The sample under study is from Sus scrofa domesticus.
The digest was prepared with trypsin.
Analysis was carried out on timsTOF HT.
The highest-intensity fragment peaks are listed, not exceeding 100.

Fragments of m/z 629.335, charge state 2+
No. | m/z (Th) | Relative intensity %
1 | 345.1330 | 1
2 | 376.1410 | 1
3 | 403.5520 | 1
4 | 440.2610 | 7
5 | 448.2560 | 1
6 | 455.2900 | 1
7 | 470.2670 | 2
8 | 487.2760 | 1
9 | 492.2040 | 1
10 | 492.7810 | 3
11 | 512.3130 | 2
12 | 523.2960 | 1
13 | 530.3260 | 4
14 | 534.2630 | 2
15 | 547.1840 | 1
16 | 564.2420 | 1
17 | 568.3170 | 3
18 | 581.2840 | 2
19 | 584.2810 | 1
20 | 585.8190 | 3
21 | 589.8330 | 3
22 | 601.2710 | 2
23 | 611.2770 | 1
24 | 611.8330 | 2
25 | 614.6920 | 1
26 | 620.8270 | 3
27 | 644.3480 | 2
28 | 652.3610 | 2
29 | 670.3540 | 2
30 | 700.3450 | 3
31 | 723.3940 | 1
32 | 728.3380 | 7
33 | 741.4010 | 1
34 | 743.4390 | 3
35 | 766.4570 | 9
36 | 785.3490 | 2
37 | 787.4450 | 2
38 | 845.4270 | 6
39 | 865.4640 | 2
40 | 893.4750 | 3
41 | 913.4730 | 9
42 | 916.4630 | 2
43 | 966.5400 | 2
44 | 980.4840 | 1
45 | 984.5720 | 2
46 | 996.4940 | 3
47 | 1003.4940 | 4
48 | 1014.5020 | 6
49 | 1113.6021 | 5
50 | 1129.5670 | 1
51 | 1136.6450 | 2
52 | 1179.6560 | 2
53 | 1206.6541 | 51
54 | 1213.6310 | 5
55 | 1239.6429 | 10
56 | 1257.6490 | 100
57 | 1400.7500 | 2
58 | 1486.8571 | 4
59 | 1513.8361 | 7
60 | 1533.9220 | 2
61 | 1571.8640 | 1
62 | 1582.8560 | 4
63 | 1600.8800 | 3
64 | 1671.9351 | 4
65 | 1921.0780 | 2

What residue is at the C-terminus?
Lysine (K)

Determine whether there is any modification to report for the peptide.
None to report.

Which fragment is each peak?
530.3260 -> y5, 766.4570 -> y7, 984.5720 -> y9, 492.7810 -> y9++, 1113.6021 -> y10, 585.8190 -> y11++, 492.2040 -> b5, 728.3380 -> b7, 785.3490 -> b8, 1014.5020 -> b10, 455.2900 -> y4-H2O, 512.3130 -> y5-H2O, 448.2560 -> y8-H2O++, 966.5400 -> y9-H2O, 996.4940 -> b10-H2O, 700.3450 -> a7, 620.8270 -> precursor-NH3++, 1257.6490 -> precursor

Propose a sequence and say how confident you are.
SGEAFHVGKTPK
Confidence in the match: very strong
Not ruled out: n/a